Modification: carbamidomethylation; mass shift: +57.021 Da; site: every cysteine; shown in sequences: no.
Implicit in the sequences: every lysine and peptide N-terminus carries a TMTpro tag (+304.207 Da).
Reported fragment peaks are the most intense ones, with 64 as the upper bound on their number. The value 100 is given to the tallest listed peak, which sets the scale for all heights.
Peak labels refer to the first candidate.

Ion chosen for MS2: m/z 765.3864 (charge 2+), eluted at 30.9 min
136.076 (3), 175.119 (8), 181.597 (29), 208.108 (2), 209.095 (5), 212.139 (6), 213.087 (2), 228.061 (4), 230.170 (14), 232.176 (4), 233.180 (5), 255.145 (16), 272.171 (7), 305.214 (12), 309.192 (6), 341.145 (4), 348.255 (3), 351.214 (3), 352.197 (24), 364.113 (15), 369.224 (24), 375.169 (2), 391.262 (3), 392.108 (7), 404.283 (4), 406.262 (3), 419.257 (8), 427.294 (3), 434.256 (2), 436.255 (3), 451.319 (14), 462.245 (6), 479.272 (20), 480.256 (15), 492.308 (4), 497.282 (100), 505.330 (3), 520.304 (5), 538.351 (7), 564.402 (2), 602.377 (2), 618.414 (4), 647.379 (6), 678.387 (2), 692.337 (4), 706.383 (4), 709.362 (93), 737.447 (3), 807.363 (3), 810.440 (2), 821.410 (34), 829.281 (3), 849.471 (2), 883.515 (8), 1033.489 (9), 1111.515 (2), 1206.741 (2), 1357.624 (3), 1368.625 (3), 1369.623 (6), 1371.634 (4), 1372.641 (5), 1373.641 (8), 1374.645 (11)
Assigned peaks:
y1: 175.12
y2: 272.17
y3: 369.22
y4: 497.28
y6: 709.36
y9: 1111.52
b1: 419.26
b2: 520.30
b3: 706.38
b4: 821.41
b6: 1033.49
y2-NH3: 255.15
y3-H2O: 351.21
y3-NH3: 352.20
y4-H2O: 479.27
y4-NH3: 480.26
y6-NH3: 692.34
y7-NH3: 807.36
a1: 391.26
a2: 492.31
a3: 678.39
internal-DP: 213.09
internal-PDQ: 341.15
cleaved tag: 305.21
Possible peptides:
#1 NTWDPDQPPR (confident)
Mods: only the fixed ones
Molecular formula: C61[13C]7H101N17[15N]2O21
Calculated mass: 1528.7595 Da
Matched intensity: 65%
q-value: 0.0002
Taxon: Mus musculus
Precursor neutral mass: 1528.758 Da
Residues whose order the peaks leave open: P5-D6

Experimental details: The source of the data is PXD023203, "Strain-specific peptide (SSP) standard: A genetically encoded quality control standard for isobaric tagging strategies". Sample source (organism): Mus musculus. Mouse liver proteins digested with trypsin, peptides labelled with TMTpro 16-plex, pooled 1:1 across channels, C18 SPE; Orbitrap Eclipse LC-MS with hrMS2, SPS-MS3 or RTS-MS3 acquisition, with or without FAIMS. Conditions of this sample: material: liver; mixed channels: liver from 8 mouse strains (129S1/SvImJ, A/J, C57BL/6J, CAST/EiJ, NOD/ShiLtJ, NZO/HlLtJ, PWK/PhJ, WSB/EiJ). Digested with trypsin. Measured on Orbitrap Eclipse (HCD).